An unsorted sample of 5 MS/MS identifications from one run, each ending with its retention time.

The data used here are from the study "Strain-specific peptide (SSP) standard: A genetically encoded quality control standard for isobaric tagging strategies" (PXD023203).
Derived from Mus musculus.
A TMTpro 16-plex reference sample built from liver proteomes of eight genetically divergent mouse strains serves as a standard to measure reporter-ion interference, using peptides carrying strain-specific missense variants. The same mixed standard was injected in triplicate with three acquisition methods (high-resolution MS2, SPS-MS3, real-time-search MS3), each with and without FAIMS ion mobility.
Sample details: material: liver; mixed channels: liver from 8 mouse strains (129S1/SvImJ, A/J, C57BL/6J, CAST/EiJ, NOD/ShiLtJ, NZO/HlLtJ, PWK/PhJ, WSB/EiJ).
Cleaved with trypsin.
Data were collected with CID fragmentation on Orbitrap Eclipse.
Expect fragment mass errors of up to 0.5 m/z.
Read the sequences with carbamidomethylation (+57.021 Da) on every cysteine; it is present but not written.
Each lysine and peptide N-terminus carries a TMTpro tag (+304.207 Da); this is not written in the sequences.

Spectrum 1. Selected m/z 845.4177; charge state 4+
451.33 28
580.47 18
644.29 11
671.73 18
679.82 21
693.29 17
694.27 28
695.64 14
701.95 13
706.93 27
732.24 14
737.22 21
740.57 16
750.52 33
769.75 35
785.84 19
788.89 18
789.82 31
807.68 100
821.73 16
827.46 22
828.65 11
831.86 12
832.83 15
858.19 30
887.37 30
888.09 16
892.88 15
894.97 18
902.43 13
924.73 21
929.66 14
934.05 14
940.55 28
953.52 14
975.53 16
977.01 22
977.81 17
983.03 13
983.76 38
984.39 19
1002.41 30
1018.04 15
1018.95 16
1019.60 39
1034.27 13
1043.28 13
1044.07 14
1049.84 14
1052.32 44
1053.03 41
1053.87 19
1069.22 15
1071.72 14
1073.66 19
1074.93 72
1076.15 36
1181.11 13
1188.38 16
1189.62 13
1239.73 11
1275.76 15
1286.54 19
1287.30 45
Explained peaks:
m/z 451.33: y1+
m/z 887.37: y4+
m/z 1002.41: y5+
m/z 1188.38: y7+
m/z 671.73: y9++
m/z 788.89: y11++
m/z 940.55: y14++
m/z 983.76: y15++
m/z 1052.32: y16++
m/z 1181.11: y19++
m/z 1286.54: y22++
m/z 694.27: b4+
m/z 1275.76: b11+
m/z 706.93: b12++
m/z 750.52: b13++
m/z 785.84: b14++
m/z 902.43: b16++
m/z 1018.95: b18++
m/z 769.75: b21+++
m/z 892.88: b16-H2O++
Match: QGGFLPGGGSLHSAMTPHGPDADCFEK [firm]
RT (min): 83.7

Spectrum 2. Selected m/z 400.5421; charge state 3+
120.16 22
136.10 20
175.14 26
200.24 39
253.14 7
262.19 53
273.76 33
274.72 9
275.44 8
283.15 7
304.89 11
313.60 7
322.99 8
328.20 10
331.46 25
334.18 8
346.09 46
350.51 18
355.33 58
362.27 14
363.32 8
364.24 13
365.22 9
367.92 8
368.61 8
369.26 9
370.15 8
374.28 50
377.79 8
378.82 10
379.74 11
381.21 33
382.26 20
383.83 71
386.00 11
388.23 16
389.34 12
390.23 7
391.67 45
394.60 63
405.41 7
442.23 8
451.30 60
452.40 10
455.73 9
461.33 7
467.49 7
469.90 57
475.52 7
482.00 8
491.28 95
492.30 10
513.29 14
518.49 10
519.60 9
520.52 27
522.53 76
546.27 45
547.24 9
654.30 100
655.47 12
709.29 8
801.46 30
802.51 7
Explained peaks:
m/z 175.14: y1+
m/z 262.19: y2+
m/z 200.24: y3++
m/z 546.27: y4+
m/z 273.76: y4++
m/z 709.29: y5+
m/z 355.33: y5++
m/z 362.27: b1+
m/z 491.28: b2+
m/z 654.30: b3+
m/z 801.46: b4+
m/z 469.90: b5++
m/z 513.29: b6++
m/z 334.18: a1+
m/z 394.60: p-H2O+++
m/z 120.16: imm(F)
m/z 136.10: imm(Y)
m/z 492.30: b2+ isotope
m/z 547.24: y4+ isotope
m/z 655.47: b3+ isotope
m/z 802.51: b4+ isotope
Match: GEYFHSR [firm]
RT (min): 11.9

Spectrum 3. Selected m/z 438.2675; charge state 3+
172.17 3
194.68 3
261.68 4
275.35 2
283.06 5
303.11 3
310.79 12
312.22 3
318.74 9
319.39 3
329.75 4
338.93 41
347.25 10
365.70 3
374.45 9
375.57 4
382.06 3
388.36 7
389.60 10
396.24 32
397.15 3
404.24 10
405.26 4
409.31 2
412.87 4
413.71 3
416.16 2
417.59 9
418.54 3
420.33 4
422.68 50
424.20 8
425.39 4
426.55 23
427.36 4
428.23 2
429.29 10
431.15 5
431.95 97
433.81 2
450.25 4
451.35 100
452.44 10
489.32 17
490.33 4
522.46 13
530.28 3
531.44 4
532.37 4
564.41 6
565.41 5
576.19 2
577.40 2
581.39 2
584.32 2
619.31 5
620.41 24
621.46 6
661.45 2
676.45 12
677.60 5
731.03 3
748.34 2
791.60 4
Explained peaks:
m/z 451.35: y1+
m/z 522.46: y2+
m/z 318.74: y3++
m/z 347.25: y4++
m/z 620.41: b3+
m/z 310.79: b3++
m/z 791.60: b5+
m/z 396.24: b5++
m/z 431.95: b6++
m/z 676.45: y4-NH3+
m/z 422.68: b6-H2O++
m/z 338.93: b4++ or y4-NH3++
m/z 452.44: y1+ isotope
m/z 621.46: b3+ isotope
Match: MLAGNAK [good]
RT (min): 40.9

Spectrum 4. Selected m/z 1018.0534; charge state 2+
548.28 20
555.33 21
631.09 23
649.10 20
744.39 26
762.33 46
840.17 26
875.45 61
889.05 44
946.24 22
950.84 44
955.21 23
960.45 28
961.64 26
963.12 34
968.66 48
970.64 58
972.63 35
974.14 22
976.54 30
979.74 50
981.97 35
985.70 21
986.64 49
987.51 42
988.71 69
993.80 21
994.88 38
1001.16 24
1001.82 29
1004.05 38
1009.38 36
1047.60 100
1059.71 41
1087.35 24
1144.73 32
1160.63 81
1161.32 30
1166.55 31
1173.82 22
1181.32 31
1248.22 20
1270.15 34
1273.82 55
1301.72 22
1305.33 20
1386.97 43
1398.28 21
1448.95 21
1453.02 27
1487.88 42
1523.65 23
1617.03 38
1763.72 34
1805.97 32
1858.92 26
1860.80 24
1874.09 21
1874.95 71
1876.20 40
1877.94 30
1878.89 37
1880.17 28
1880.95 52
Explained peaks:
m/z 976.54: y8+
m/z 1047.60: y9+
m/z 1160.63: y10+
m/z 1273.82: y11+
m/z 1386.97: y12+
m/z 1487.88: y13+
m/z 1617.03: y14+
m/z 548.28: b2+
m/z 762.33: b4+
m/z 875.45: b5+
m/z 988.71: b6+
m/z 1059.71: b7+
m/z 1173.82: b8+
m/z 970.64: b6-H2O+
m/z 1009.38: p-H2O++
Match: NETIILANTENTELR [firm]
RT (min): 81.8

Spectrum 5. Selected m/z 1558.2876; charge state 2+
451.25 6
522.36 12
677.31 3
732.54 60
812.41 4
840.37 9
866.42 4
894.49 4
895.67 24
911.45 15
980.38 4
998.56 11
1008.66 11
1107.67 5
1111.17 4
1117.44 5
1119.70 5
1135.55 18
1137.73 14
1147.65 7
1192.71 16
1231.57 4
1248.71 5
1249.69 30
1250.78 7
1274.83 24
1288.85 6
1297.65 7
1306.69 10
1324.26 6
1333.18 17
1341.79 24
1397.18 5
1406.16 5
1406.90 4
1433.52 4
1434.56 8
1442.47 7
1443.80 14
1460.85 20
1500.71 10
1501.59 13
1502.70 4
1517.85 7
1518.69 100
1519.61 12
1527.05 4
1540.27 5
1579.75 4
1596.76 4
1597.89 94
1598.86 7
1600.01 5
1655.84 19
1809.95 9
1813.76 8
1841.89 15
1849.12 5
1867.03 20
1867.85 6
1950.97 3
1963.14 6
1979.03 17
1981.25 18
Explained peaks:
m/z 451.25: y1+
m/z 522.36: y2+
m/z 732.54: y4+
m/z 895.67: y5+
m/z 1008.66: y6+
m/z 1137.73: y7+
m/z 1274.83: y8+
m/z 1460.85: y9+
m/z 1597.89: y10+
m/z 1809.95: y12+
m/z 1867.03: y13+
m/z 1981.25: y14+
m/z 1248.71: y19++
m/z 1341.79: y20++
m/z 677.31: b3+
m/z 840.37: b4+
m/z 911.45: b5+
m/z 998.56: b6+
m/z 1135.55: b7+
m/z 1249.69: b8+
m/z 1306.69: b9+
m/z 1518.69: b11+
m/z 1655.84: b12+
m/z 1841.89: b13+
m/z 1979.03: b14+
m/z 1111.17: b16++
m/z 1192.71: b17++
m/z 1297.65: b19++
m/z 1119.70: y7-H2O+
m/z 1443.80: y9-NH3+
m/z 1849.12: y13-H2O+
m/z 1963.14: y14-H2O+
m/z 894.49: b5-NH3+
m/z 980.38: b6-H2O+
m/z 1117.44: b7-H2O+
m/z 1231.57: b8-H2O+
m/z 1500.71: b11-H2O+
m/z 812.41: a4+
m/z 1107.67: a7+
m/z 1950.97: a14+
m/z 1250.78: b8+ isotope
m/z 1519.61: b11+ isotope
m/z 1598.86: y10+ isotope
m/z 1867.85: y13+ isotope
Match: EWGYASHNGPDHWHELYPIAK [firm]
RT (min): 83.5